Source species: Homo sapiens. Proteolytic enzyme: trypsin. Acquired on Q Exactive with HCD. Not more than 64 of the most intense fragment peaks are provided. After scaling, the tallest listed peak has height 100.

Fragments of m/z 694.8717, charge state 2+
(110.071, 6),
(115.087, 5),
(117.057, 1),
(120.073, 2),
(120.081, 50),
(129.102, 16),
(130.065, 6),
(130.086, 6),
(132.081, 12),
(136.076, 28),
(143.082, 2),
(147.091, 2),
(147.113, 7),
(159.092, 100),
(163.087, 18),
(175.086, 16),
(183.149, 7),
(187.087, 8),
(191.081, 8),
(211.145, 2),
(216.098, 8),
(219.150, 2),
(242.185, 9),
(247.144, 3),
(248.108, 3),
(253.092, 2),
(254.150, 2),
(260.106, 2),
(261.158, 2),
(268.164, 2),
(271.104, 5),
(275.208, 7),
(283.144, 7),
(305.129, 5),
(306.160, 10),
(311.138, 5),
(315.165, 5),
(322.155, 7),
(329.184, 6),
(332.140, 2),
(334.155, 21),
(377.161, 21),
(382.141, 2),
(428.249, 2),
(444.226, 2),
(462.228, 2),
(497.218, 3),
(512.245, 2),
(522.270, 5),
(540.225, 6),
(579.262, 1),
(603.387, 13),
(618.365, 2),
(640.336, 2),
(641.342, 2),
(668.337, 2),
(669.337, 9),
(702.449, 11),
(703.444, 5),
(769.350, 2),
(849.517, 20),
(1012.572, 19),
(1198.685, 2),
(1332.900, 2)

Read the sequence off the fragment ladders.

The precursor m/z of 694.8717 at charge 2+ translates to a neutral mass of 1387.729 Da.

Starting from water plus a proton (19.018), the y series reads from the C-terminus:
y1 147.113: +128.095 = K
y2 275.208: +128.095 = K
y ion 603.387: +328.179 = an unresolved gap
y ion 702.449: +99.062 = V
y ion 849.517: +147.068 = F
y ion 1012.572: +163.055 = Y
Interval from the last y ion to the full peptide (MH+): 376.16 = an unresolved gap

b series, N-terminal end first, starting from the mass of a proton (1.007):
b1 191.081: +190.074 = F with the terminal +43.01
b2 377.161: +186.080 = W
b3 540.225: +163.064 = Y

Result: (carb)-FWYFV(328.179 Da)KK, incomplete where a mass is shown.

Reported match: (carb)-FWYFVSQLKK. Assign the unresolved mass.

The gap of 328.179 is SQL, calculated 328.175.
Peptide mass: 1387.729 Da (calculated).

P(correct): 85%
Explained peaks: imm F 120.081; y1-H2O 129.102; y1-NH3 130.086; imm Y 136.076; y1 147.113; imm W 159.092; a1 163.087; b1 191.081; int(SQ) 216.098; int(FV-CO) 219.150; int(LK) 242.185; int(FV) 247.144; y2 275.208; int(YF-CO) 283.144; int(YF) 311.138; int(VSQ) 315.165; int(SQL) 329.184; b2 377.161; int(VSQL) 428.249; int(WYF) 497.218; b3 540.225; y5 603.387; y6 702.449; y7 849.517; y8 1012.572